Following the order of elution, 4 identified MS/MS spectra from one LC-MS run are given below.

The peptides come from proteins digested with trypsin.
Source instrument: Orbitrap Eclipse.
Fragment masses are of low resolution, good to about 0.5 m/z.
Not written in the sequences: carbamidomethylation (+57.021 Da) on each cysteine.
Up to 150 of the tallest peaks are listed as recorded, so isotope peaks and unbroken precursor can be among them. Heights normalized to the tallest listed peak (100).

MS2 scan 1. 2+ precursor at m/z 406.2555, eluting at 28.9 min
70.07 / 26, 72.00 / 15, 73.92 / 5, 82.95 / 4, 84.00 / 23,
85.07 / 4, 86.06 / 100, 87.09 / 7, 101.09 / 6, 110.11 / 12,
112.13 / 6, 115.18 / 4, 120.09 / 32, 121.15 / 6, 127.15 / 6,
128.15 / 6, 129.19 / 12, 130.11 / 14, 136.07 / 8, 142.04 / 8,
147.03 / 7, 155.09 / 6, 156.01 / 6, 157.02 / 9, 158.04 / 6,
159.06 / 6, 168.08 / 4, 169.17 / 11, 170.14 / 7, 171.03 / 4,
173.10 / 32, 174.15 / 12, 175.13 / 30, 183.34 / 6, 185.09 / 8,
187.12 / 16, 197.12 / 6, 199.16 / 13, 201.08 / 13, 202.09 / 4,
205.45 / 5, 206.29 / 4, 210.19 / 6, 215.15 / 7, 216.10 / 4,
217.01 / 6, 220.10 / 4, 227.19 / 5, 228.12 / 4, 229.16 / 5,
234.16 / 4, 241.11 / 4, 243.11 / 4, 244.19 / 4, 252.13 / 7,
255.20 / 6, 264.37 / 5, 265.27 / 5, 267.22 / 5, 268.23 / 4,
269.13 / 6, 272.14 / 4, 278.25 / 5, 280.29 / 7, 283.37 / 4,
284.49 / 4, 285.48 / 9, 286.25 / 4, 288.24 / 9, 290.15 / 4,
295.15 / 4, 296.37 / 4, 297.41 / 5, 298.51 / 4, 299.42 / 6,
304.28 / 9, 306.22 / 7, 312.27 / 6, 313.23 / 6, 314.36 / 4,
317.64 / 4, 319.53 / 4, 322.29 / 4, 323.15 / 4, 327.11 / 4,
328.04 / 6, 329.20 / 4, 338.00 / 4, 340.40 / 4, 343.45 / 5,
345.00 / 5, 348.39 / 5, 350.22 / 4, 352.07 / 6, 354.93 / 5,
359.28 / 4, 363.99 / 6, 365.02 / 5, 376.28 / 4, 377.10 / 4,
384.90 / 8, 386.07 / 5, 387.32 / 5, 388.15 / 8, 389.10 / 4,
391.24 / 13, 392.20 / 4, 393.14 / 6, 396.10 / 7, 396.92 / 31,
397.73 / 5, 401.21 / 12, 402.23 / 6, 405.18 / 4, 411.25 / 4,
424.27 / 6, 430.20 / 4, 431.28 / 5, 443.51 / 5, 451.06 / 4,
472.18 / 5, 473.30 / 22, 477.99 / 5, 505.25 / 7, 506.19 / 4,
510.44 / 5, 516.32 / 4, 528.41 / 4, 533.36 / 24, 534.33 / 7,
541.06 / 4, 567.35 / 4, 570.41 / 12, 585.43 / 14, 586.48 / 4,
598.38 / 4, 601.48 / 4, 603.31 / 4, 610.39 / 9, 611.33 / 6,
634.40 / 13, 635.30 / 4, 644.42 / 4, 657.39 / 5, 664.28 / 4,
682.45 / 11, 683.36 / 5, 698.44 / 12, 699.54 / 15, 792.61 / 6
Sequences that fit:
#1 EPIALIR	very likely
Peak assignments:
70.07 imm. P
86.06 imm. L/I
157.02 y1-H2O
175.13 y1
199.16 a2
227.19 b2
288.24 y2
396.92 prec-H2O^2
401.21 y3
411.25 b4
585.43 y5
586.48 y5 13C
682.45 y6
683.36 y6 13C

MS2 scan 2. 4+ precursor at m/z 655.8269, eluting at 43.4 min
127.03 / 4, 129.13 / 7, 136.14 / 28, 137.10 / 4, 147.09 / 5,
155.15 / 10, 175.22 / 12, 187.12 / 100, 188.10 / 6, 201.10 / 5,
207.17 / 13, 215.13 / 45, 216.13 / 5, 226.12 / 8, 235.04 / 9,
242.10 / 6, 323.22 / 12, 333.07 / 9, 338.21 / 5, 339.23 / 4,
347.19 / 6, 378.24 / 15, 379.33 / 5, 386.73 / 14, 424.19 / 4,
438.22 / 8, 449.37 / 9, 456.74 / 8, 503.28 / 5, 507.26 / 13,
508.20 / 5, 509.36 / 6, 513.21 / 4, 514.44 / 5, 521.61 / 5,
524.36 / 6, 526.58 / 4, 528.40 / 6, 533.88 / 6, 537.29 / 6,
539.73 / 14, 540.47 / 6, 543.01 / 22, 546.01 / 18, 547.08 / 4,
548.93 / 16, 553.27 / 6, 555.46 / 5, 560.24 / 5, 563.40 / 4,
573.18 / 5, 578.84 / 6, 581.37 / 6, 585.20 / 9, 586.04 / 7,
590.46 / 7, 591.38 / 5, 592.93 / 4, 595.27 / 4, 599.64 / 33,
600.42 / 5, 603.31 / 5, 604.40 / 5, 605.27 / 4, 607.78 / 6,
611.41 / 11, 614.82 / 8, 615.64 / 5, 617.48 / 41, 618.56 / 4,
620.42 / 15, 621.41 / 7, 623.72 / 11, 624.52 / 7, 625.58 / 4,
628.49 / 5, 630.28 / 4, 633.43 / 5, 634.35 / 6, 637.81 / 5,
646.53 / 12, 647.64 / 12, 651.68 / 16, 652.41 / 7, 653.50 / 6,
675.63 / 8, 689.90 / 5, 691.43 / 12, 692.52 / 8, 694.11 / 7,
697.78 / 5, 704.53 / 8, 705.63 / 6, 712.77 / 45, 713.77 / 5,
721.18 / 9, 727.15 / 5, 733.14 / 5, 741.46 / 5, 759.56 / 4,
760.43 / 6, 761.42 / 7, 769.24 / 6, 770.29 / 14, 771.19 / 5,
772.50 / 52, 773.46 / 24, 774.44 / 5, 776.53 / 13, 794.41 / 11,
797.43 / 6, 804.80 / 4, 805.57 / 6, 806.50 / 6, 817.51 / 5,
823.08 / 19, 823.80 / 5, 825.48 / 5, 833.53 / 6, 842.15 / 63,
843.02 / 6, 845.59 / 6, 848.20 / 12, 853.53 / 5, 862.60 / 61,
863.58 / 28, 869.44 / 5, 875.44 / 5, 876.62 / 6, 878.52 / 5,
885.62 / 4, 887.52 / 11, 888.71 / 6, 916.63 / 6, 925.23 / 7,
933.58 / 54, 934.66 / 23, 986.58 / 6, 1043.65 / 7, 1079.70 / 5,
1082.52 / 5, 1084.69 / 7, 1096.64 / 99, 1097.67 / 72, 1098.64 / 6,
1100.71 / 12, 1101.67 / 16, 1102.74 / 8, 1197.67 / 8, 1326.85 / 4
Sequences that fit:
#1 PGSAESSRPSAGLPPKDVDPEEIER	very likely
Peak assignments:
155.15 b2
175.22 y1
386.73 b8^2 or y6^2
543.01 b12^2
546.01 b17^3
599.64 b13^2
651.68 prec-H2O^4
675.63 y5
712.77 y12^2
770.29 y21^3
772.50 y6 or b8
823.08 y23^3
842.15 y24^3
887.52 y7
888.71 y7 13C
986.58 y8
1101.67 y9
1197.67 b13
1326.85 y11

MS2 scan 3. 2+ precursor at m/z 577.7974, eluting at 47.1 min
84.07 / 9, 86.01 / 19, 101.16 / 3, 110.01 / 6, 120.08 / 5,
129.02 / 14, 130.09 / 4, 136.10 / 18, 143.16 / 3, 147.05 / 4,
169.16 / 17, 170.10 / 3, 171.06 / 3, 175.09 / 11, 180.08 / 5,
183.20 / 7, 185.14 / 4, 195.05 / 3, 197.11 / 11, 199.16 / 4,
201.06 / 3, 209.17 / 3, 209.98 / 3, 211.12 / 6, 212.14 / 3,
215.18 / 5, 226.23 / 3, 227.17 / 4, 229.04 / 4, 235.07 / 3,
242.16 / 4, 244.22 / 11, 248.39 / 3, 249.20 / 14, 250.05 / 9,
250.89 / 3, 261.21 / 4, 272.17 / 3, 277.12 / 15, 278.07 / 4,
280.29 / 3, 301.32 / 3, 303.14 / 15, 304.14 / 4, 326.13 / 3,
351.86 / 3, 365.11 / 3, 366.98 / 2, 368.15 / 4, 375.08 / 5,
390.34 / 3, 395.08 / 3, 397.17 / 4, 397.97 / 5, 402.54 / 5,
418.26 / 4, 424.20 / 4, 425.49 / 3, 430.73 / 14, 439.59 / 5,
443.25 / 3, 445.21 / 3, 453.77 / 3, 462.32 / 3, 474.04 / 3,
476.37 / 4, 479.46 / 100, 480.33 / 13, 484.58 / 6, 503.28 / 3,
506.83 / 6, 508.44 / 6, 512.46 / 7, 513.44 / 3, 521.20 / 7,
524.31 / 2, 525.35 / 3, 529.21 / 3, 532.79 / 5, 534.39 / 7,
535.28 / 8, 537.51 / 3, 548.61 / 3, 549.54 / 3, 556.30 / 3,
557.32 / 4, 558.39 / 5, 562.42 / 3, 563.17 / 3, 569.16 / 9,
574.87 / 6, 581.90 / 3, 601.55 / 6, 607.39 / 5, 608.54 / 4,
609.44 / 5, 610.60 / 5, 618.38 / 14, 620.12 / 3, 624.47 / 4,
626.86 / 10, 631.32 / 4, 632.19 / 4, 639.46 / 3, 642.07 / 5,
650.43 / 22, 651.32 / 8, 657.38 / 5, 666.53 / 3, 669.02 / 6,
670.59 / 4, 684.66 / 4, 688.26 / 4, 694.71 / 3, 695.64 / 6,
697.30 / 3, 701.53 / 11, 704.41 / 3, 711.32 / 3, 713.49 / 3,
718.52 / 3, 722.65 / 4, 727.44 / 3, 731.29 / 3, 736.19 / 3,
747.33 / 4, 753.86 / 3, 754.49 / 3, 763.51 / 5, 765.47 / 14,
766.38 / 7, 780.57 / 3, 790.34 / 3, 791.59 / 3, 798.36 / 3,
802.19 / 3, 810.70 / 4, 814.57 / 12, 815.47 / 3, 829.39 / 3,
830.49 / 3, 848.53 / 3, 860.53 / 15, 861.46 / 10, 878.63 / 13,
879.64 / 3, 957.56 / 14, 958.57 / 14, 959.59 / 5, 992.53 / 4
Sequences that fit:
#1 YLLM[Oxidation]SIDQR	very likely
Peak assignments:
86.01 imm. L/I
175.09 y1
249.20 a2
277.12 b2
303.14 y2
390.34 b3
418.26 y3
430.73 y7-H2O^2
618.38 y5
747.33 y6-H2O
765.47 y6
766.38 y6 13C
860.53 y7-H2O

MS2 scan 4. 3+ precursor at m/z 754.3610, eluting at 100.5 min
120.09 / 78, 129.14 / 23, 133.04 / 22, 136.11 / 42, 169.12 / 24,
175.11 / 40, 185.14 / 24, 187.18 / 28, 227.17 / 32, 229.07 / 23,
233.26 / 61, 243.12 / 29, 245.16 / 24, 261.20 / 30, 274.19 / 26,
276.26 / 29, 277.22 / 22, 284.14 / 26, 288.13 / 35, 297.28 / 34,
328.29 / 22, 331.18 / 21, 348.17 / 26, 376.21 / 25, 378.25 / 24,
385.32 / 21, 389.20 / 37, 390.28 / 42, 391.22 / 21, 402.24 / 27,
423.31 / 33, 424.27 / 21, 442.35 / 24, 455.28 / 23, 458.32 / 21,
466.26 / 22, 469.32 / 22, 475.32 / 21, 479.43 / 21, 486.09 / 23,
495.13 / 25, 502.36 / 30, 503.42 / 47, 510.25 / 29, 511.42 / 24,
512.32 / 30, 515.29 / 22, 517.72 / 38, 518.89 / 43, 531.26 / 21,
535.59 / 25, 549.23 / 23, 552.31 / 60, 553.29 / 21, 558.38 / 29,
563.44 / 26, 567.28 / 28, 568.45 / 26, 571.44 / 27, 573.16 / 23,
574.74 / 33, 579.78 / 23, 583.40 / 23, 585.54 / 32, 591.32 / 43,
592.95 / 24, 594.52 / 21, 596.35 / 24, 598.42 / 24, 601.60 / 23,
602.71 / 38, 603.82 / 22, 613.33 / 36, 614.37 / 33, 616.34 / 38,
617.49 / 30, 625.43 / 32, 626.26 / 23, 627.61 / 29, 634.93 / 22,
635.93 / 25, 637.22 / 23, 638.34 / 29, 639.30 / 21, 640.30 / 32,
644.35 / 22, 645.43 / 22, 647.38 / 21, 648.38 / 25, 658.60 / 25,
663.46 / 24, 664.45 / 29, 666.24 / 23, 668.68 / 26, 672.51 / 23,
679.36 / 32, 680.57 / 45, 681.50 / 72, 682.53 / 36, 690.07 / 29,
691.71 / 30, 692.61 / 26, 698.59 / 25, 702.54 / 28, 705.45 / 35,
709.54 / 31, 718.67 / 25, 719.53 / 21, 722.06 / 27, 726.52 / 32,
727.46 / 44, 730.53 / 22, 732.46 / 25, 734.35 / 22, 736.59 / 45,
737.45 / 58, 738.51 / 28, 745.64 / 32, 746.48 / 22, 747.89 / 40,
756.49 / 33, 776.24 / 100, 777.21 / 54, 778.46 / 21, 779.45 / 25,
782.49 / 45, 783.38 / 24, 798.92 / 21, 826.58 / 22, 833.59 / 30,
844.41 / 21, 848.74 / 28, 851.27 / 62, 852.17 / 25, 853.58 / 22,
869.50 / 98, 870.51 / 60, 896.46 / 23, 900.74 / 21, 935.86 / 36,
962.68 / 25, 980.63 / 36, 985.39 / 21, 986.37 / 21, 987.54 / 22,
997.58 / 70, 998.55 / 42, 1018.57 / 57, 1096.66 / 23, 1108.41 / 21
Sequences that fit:
#1 FIELLCLDCVQSTEEFTR isolated at M+1	very likely
Peak assignments:
120.09 imm. F
175.11 y1
233.26 a2
261.20 b2
276.26 y2
390.28 b3
423.31 y3
503.42 b4
552.31 y4
553.29 y4 13C
598.42 b5-H2O
681.50 y5
682.53 y5 13C
782.49 y6
783.38 y6 13C
869.50 y7
870.51 y7 13C
997.58 y8
998.55 y8 13C
1096.66 y9